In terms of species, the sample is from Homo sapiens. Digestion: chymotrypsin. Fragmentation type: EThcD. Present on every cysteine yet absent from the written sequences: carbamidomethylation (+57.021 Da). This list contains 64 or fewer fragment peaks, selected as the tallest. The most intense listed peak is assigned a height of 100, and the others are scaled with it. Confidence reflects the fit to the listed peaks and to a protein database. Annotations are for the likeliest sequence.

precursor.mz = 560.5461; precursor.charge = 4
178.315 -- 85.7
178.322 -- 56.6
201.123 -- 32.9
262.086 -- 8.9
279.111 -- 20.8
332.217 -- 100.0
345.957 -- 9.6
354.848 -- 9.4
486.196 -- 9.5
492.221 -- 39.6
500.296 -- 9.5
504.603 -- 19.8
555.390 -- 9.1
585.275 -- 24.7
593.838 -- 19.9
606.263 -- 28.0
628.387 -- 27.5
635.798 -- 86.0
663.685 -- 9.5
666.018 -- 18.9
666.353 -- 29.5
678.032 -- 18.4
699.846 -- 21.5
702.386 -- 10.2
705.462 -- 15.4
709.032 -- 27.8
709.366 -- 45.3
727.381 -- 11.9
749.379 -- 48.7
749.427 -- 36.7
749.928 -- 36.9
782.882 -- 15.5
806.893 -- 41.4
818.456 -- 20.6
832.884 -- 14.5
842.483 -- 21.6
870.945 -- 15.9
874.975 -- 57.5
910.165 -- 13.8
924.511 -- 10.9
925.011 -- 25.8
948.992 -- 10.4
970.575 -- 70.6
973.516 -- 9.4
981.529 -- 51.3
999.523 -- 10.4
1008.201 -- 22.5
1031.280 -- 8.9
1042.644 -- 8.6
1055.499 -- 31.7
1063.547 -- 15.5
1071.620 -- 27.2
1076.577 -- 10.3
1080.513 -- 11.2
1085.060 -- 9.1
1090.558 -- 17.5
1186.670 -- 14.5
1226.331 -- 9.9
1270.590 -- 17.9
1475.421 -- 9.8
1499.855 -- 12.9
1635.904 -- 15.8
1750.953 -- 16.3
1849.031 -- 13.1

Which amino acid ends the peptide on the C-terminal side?
It is leucine or isoleucine (L/I).

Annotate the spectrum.
  500.296 z4
  628.387 z5 +K
  842.483 z7 +VD
  970.575 z8 +K
  1071.620 z9 +T
  749.427 z13++
  874.975 z15++ +NH
  924.511 z16++ +V
  981.529 z17++ +N
  262.086 b2 +TC
  279.111 c2 +TC
  492.221 c4 +NV
  606.263 c5 +N
  1055.499 c9
  585.275 c10++ +N
  1270.590 c11 +T
  635.798 c11++
  699.846 c12++ +K
  749.379 c13++ +V
  806.893 c14++ +D
  870.945 c15++ +K
  948.992 c16++ +R
  666.018 c17+++ +V
  709.032 c18+++ +E
  1186.670 z10+H
  1635.904 z14+H
  1849.031 z16+H
  666.353 c17+++ 13C
  709.366 c18+++ 13C
  749.928 z13++ 13C

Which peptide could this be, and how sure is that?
{"TCNVNHKPSNTKVDKRVEL": 0.99}

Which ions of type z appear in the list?
z4, z5, z7, z8, z9, z13, z15, z16 and z17.

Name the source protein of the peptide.
Immunoglobulin heavy constant gamma 3 (IGHG3, P01860), residues 82 to 100.